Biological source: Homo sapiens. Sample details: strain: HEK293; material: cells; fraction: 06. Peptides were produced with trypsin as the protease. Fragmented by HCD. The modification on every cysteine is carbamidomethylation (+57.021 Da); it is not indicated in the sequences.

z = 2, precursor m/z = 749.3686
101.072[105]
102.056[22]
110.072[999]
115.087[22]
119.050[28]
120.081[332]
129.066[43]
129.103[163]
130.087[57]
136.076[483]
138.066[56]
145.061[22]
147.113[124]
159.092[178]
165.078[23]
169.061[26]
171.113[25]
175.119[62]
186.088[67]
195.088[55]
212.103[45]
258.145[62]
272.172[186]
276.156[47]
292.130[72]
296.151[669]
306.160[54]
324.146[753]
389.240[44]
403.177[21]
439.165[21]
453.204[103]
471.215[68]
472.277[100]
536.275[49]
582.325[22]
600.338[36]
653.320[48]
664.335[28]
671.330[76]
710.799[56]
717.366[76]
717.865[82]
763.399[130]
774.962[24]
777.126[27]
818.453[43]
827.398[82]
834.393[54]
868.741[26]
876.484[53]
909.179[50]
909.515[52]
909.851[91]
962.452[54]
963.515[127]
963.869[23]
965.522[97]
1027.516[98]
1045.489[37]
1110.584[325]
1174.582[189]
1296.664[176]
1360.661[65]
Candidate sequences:
#1 HWFSIYQM(+15.99)LEK (confident)
Mods: oxidation on M8
Elemental formula: C71H100N16O18S
Monoisotopic mass: 1496.7122 Da
Precursor mass error: +7.0 ppm
Matched intensity: 83%
Backbone bonds with an ion: 9 of 10
Source protein: Midasin (MDN1, Q9NU22)
Residues: 3837-3847
Residues the ladder does not order: S4-I5
Fragment annotation:
y1: 147.113
y2: 276.156
y3: 389.240
y4: 536.275
y5: 664.335
y6: 827.398
y8: 1027.516
y9: 1174.582
y10: 1360.661
b2: 324.146
b3: 471.215
b5: 671.330
b6: 834.393
b7: 962.452
y1-H2O: 129.103
y1-NH3: 130.087
y2-H2O: 258.145
y4-CH4SO: 472.277
y5-CH4SO: 600.338
y6-CH4SO: 763.399
y7-CH4SO: 876.484
y8-CH4SO: 963.515
y9-CH4SO: 1110.584
y10-CH4SO: 1296.664
b3-H2O: 453.204
b5-H2O: 653.320
b8-CH4SO: 1045.489
a2: 296.151
precursor-CH4SO 2+: 717.366
internal YQ: 292.130
internal YQM(+15.99): 439.165
imm Q: 101.072
imm E: 102.056
imm H: 110.072
imm F: 120.081
imm Y: 136.076
imm W: 159.092
precursor-CH4SO 2+ iso1: 717.865